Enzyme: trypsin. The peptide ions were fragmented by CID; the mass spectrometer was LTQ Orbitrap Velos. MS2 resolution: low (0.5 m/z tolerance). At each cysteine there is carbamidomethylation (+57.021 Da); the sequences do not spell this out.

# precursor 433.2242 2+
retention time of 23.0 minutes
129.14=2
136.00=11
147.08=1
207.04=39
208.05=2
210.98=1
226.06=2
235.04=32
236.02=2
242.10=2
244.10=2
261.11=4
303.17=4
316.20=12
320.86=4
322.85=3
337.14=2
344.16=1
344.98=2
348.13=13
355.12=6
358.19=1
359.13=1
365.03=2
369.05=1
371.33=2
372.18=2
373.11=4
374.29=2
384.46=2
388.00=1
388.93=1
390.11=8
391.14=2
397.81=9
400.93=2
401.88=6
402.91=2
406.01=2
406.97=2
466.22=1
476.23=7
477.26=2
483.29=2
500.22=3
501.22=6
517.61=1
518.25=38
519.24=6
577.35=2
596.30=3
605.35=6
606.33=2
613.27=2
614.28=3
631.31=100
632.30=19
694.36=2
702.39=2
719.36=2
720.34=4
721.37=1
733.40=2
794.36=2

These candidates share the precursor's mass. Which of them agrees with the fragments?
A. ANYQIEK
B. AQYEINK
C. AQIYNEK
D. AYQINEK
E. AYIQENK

E fits best. Matched b and y ions by option: 7 for A, 7 for B, 6 for C, 9 for D and 13 for E.

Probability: 0.99
Assignments: {"imm. Y": 136.00, "a(2)": 207.04, "b(2)": 235.04, "y(2)": 261.11, "y(5)²⁺": 316.20, "b(3)": 348.13, "y(3)-H2O": 372.18, "y(3)-NH3": 373.11, "y(3)": 390.11, "y(3)+i": 391.14, "y(6)²⁺": 397.81, "b(4)": 476.23, "b(4)+i": 477.26, "y(4)-H2O": 500.22, "y(4)-NH3": 501.22, "y(4)": 518.25, "y(4)+i": 519.24, "b(5)": 605.35, "b(5)+i": 606.33, "y(5)-H2O": 613.27, "y(5)-NH3": 614.28, "y(5)": 631.31, "y(5)+i": 632.30, "b(6)": 719.36, "y(6)": 794.36}